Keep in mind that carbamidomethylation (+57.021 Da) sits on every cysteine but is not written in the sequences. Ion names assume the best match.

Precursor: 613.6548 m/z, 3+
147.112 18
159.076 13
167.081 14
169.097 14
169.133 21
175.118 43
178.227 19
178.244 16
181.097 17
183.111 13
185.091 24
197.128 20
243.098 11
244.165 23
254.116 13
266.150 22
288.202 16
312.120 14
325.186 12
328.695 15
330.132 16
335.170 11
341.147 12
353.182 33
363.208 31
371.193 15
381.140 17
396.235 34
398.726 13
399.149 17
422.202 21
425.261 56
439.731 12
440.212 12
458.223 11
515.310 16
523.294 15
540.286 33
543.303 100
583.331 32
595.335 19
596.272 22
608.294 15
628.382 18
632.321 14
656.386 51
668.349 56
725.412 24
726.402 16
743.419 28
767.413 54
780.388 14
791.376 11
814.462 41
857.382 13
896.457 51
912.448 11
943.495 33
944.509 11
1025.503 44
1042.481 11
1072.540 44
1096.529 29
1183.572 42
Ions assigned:
175.118 y1
288.202 y2
425.261 y3
540.286 y4
668.349 y5
767.413 y6
896.457 y7
1025.503 y8
1096.529 y9
1183.572 y10
396.235 b4
543.303 b5
656.386 b6
328.695 b6(2+)
743.419 b7
814.462 b8
943.495 b9
1072.540 b10
439.731 y7-18(2+)
725.412 b7-18
363.208 b7-18(2+)
398.726 b8-18(2+)
515.310 a5
159.076 internal SA
169.097 internal AP
312.120 internal AEE-18
330.132 internal AEE
Proposed peptide: RAPAFLSAEEVQDHLR
Assignment confidence: very high, 99%
Not ruled out: none close
Elemental formula: C80H127N25O25; Calculated mass: 1837.9435 Da; Error: -0.5 ppm; Protein: Ketimine reductase mu-crystallin (Crym, O54983); Residues: 3-18; Precursor neutral mass: 1837.943 Da

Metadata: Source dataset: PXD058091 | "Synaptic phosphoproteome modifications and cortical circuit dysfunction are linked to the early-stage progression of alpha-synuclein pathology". Sample from Mus musculus. Experimental condition: strain: C57; material: sensorimotor cortex homogenate; treatment: alpha-synuclein preformed fibrils; time: 3 months post-injection; extract: phosphopeptide enrichment (PolyMAC). Digested with trypsin. Acquisition: HCD on Orbitrap Fusion Lumos.